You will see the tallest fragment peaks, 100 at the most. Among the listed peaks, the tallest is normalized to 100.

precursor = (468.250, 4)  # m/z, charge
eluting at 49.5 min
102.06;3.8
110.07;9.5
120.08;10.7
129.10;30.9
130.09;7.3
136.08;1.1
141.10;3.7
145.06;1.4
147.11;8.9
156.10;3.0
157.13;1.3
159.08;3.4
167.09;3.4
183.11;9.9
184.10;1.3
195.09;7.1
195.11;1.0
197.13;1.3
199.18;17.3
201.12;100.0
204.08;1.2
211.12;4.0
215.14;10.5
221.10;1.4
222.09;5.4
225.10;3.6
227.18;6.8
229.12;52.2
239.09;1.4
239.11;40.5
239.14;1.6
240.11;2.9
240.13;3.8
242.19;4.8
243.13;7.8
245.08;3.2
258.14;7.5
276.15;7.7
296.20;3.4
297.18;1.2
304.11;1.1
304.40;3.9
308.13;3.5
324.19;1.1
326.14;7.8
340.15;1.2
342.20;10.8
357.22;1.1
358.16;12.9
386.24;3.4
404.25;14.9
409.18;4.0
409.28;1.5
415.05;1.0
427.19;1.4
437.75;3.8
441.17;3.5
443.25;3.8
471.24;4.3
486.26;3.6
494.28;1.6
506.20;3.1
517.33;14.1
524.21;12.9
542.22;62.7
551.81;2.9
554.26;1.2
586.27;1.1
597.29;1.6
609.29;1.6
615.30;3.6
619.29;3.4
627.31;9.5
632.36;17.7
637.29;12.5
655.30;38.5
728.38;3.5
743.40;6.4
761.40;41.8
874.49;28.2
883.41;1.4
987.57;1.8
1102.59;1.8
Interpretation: THSTDILDLLEDLKEK
Certainty: about even, 50%
Could also be: THSTDILDLLEDIKEK, about even, 50%
Neutral mass: 1868.971 Da
Interpreted peaks for the leading candidate: 201.12 internal-DI-CO, 542.22 b5, 229.12 internal-DI, 761.40 y6, 239.11 b2, 655.30 b6, 129.10 y1-H2O, 874.49 y7, 632.36 y5, 199.18 internal-IL-CO, 404.25 y3, 517.33 y4, 358.16 internal-LED, 524.21 b5-H2O, 637.29 b6-H2O, 342.20 internal-DIL, 215.14 internal-LE-CO, 110.07 imm H, 627.31 a6, 147.11 y1, 326.14 b3, 243.13 internal-LE, 276.15 y2, 258.14 y2-H2O, 130.09 y1-NH3, 227.18 internal-IL, 743.40 y6-H2O, 242.19 internal-LK, 471.24 internal-DLLE, 211.12 a2, 409.18 b4-H2O, 443.25 internal-TDIL, 437.75 y7++, 102.06 imm E, 486.26 internal-EDLK, 225.10 internal-HS, 441.17 internal-HSTD, 308.13 b3-H2O, 386.24 y3-H2O, 245.08 internal-ED, 551.81 y9++, 1102.59 y9, 987.57 y8, 494.28 y8++, 221.10 b2-H2O, 883.41 b8, 427.19 b4, 340.15 internal-LED-H2O, 304.11 internal-STD

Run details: Species sampled: Prorocentrum donghaiense. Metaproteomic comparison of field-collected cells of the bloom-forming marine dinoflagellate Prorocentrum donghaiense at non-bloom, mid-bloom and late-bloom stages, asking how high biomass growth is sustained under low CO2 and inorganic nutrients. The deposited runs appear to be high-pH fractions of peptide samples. The protein sample was treated with trypsin for digestion. These are HCD spectra acquired on Q Exactive HF.